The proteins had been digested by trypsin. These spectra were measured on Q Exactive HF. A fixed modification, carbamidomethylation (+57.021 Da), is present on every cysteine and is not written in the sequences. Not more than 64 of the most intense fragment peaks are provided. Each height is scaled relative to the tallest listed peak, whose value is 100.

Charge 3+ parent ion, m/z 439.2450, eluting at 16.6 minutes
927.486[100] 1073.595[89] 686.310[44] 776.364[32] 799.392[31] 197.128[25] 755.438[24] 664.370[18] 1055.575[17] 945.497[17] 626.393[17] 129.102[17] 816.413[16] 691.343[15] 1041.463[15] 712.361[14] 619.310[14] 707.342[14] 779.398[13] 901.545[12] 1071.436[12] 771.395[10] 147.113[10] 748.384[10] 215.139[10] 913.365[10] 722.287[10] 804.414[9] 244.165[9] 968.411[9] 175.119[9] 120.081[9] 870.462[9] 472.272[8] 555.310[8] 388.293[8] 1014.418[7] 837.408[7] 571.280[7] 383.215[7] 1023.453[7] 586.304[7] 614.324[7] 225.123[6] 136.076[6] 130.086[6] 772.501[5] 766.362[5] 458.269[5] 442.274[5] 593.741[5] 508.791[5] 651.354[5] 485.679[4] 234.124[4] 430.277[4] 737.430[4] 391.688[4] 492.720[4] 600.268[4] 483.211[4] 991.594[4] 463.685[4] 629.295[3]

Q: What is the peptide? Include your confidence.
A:
1) ELGDEIRDLKK (99%)

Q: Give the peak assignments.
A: {"y1-H2O": 129.102, "y1-NH3": 130.086, "y1": 147.113, "a2": 215.139, "b2-H2O": 225.123, "y3": 388.293, "y7-H2O^2+": 442.274, "y8^2+": 508.791, "y6": 772.501, "y7": 901.545, "y9-H2O": 1055.575, "y9": 1073.595}

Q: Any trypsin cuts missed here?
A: 2, located after R7 and K10.